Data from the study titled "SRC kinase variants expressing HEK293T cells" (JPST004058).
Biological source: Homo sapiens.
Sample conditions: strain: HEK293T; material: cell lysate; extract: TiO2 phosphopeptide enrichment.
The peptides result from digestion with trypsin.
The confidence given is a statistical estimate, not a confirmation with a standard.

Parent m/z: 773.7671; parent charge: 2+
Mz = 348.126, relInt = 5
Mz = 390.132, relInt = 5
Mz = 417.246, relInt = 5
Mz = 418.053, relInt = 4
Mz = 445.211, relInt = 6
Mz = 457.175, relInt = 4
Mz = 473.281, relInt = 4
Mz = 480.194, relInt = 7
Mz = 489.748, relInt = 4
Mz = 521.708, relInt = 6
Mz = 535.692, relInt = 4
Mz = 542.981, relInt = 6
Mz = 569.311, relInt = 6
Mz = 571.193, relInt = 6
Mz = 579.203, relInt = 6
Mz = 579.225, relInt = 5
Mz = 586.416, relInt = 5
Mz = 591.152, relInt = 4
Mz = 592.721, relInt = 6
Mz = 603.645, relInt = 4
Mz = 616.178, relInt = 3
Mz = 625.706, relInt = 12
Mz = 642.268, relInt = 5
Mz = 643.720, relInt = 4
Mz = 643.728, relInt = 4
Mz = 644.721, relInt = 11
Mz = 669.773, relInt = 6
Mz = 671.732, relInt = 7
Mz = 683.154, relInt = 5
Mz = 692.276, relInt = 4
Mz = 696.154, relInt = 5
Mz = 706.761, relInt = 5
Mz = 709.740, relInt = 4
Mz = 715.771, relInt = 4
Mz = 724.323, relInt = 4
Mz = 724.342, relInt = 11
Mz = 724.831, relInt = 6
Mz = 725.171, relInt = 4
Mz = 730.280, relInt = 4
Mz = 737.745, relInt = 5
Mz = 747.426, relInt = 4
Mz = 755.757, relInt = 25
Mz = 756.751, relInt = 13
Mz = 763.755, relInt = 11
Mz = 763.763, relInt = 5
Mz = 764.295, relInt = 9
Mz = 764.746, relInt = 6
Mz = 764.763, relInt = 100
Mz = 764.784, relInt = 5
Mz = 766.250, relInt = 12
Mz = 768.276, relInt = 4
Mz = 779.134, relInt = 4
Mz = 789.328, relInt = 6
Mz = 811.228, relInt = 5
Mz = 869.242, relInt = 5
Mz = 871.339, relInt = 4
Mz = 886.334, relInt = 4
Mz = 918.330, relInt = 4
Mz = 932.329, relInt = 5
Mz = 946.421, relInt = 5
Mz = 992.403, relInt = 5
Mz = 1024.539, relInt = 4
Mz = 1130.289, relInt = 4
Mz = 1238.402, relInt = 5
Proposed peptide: Y(ph)DEFHDY(ph)LER (low, 60%); else something else (low, 40%)
Neutral mass: 1545.520 Da
Assignments:
  417.246 y3
  1130.289 b7
  642.268 y4-H2O
  521.708 y7-NH3++
  643.728 y9-NH3++
  869.242 b6-H2O
  764.763 prec-H2O++